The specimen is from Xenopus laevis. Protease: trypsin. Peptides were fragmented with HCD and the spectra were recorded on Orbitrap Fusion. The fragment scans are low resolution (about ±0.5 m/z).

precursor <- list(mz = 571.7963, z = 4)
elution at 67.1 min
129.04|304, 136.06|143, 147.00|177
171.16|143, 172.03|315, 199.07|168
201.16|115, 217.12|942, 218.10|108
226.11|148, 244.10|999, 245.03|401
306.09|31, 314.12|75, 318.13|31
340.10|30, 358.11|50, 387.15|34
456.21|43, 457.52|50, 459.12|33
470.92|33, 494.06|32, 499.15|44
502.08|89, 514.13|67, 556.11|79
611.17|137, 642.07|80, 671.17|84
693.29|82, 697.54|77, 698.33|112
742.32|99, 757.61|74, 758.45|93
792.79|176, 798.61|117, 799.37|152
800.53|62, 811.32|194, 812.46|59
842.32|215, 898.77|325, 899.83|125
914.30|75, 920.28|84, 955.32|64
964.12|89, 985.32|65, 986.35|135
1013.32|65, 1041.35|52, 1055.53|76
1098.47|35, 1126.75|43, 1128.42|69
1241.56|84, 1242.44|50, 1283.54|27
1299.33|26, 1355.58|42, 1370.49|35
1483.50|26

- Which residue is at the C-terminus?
  Lysine (K).

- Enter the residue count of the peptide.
  21 amino acid residues.

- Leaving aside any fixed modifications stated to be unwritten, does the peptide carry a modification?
  No modification to report.

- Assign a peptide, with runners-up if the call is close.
  MIISPERLDPFADGGKTPDPK
Assignment confidence: firm, 99%

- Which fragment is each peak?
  [(129.04, "y1-H2O"), (147.00, "y1"), (217.12, "a2"), (226.11, "y2-H2O"), (244.10, "y2"), (340.10, "b3-H2O"), (358.11, "b3"), (456.21, "y4"), (470.92, "b8 2+"), (671.17, "b6"), (742.32, "y7"), (799.37, "y8"), (914.30, "y9"), (920.28, "y17 2+"), (964.12, "y18 2+"), (985.32, "y10"), (1055.53, "b9"), (1370.49, "b12")]

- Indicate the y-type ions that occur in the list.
  y1, y2, y4, y7, y8, y9, y10, y17 and y18.

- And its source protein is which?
  Splicing factor 3B subunit 1 (sf3b1, O57683), residues 124 to 144; the same sequence is also encoded elsewhere (other genes: 2).

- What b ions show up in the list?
  b3, b6, b8, b9 and b12.

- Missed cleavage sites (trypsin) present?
  2, on the C-terminal side of R7 and K16.